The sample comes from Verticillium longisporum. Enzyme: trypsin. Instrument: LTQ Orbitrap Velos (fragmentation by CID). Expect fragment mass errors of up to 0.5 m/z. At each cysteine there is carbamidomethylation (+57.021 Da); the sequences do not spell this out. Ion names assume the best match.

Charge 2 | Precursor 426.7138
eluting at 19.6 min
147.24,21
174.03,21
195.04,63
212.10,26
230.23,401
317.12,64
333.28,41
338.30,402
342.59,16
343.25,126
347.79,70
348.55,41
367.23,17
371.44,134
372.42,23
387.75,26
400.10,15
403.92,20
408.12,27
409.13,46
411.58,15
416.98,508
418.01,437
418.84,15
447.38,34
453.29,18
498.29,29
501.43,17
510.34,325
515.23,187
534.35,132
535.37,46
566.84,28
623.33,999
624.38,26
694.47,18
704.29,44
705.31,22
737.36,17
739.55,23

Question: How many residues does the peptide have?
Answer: Residue count: 7.

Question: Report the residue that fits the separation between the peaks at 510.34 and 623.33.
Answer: Delta = 112.99; match: leucine or isoleucine (L/I) (residue mass 113.08).

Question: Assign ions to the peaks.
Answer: y2 +YR 338.30, y3 +D 453.29, y4 +G 510.34, y5 +L 623.33, b2 +TQ 230.23, b3 +L 343.25, b5 +GD 515.23, b2-H2O 212.10, b5-NH3 498.29, y5 13C 624.38

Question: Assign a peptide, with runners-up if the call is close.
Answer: TQLGDYR 98%

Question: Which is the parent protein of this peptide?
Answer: glucan endo-1,6-beta-glucosidase (BN1723_001652, A0A0G4KJV8), residues 375 to 381; the same sequence is also encoded elsewhere (other genes: 6).